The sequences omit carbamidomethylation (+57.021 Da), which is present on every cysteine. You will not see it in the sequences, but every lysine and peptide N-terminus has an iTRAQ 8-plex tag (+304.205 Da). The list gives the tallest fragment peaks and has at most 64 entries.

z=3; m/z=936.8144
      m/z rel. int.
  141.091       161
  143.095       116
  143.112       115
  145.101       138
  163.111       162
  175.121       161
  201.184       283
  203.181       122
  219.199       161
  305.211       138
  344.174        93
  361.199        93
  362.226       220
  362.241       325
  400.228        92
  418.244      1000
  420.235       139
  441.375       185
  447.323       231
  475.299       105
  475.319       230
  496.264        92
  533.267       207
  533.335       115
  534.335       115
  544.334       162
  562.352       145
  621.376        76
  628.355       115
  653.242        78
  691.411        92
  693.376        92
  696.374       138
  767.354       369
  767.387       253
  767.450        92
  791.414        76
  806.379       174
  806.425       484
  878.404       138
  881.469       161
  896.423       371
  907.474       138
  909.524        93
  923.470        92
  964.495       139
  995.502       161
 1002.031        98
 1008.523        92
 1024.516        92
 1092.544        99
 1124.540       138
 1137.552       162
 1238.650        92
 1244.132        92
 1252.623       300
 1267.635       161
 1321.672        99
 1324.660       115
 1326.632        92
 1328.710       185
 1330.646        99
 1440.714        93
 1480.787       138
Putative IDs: {"GLSEDTTEETLKESFDGSVR": "secure"}
Error: -2.6 ppm; Matched intensity: 44%; Source protein: Nucleolin (NCL, A0ABI7ZIZ4); Order not fixed by the main ion series: E9-L11, S14-F15, G17-V19
Peak labels:
418.244 y4
806.425 b5
896.423 y8
767.354 y7
362.241 b1
447.323 a2
475.319 b2
533.267 y5
1328.710 y9
1137.552 b8
544.334 b3-H2O
175.121 y1
562.352 b3
878.404 y8-H2O
907.474 b6
1002.031 y15²⁺
400.228 y4-H2O
691.411 b4
1008.523 b7

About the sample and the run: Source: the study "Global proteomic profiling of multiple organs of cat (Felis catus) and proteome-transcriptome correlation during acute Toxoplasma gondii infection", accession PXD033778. organism=Felis catus. Conditions of this sample: time: 7 days post-infection. The sample was digested using trypsin. The instrument in this experiment was TripleTOF 5600.